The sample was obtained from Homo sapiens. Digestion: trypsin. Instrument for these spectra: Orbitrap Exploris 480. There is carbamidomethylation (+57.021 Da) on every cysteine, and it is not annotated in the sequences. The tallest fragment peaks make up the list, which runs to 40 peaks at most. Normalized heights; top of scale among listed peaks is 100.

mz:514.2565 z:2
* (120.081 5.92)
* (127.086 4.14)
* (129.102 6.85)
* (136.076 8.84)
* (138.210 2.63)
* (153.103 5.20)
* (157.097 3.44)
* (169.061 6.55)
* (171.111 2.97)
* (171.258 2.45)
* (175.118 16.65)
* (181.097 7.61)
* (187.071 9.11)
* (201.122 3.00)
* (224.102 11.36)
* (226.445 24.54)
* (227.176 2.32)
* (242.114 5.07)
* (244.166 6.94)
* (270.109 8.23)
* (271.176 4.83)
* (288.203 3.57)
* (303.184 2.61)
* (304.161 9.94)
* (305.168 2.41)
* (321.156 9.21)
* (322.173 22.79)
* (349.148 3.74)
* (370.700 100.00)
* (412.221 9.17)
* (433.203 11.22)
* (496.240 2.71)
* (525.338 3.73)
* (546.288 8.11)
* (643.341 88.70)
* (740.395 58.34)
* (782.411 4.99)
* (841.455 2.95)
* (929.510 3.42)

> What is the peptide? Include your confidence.
#1 EGTPPIEER	0.99

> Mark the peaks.
169.061 is b2-H2O | 175.118 is y1 | 187.071 is b2 | 270.109 is b3-H2O | 304.161 is y2 | 322.173 is y5²⁺ | 370.700 is y6²⁺ | 412.221 is y7-H2O²⁺ | 433.203 is y3 | 546.288 is y4 | 643.341 is y5 | 740.395 is y6

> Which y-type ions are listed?
y1, y2, y3, y4, y5 and y6.

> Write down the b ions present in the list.
b2.

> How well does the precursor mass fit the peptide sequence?
Error +0.3 ppm vs. calculated m/z 514.2564.